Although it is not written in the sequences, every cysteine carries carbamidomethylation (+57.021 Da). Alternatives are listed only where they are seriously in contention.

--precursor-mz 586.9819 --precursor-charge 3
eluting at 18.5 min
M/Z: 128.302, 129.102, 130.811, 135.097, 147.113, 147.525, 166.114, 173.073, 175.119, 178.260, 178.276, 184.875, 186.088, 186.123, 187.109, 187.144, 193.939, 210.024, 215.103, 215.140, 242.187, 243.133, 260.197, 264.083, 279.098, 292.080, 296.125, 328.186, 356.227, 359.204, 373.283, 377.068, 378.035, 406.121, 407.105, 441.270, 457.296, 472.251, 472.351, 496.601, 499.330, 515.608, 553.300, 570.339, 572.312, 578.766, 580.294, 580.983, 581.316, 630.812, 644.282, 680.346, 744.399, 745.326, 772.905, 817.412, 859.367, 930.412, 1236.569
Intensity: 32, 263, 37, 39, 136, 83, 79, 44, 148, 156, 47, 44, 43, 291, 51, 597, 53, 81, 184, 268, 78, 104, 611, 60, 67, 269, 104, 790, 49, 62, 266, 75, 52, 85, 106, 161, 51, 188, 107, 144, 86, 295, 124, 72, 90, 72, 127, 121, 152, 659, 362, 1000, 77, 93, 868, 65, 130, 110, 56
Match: TLGKVTSEPEAVSERR, probability 0.99
PTMs: none
Chemical formula: C73H127N23O27
Calculated monoisotopic mass: 1757.9272 Da
Mass error: -1.9 ppm
Bond coverage: 10 of 15
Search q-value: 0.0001
Protein: Microtubule-associated protein 2 (Map2, P20357)
Protein positions: 514-529
Species: Mus musculus
Fragment annotation:
| m/z | ion |
|---|---|
| 166.11 | y2++ |
| 175.12 | y1 |
| 186.12 | int GK |
| 187.11 | int VS |
| 187.14 | a2 |
| 215.14 | b2 |
| 359.20 | y6++ |
| 472.25 | y8++ |
| 496.60 | y13+++ |
| 515.61 | y14+++ |
| 553.30 | y15+++ |
| 580.29 | y10++ |
| 580.98 | precursor-H2O+++ |
| 581.32 | precursor-H2O+++ isotope |
| 630.81 | y11++ |
| 680.35 | y12++ |
| 744.40 | y13++ |
| 772.91 | y14++ |

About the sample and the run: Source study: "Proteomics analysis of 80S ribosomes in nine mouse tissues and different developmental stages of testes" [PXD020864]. Source species: Mus musculus. Sample details: material: brain; time: adult; extract: 80S ribosome (monosome) proteins. The digestion used trypsin. Instrument = Orbitrap Fusion Lumos; fragmentation = HCD.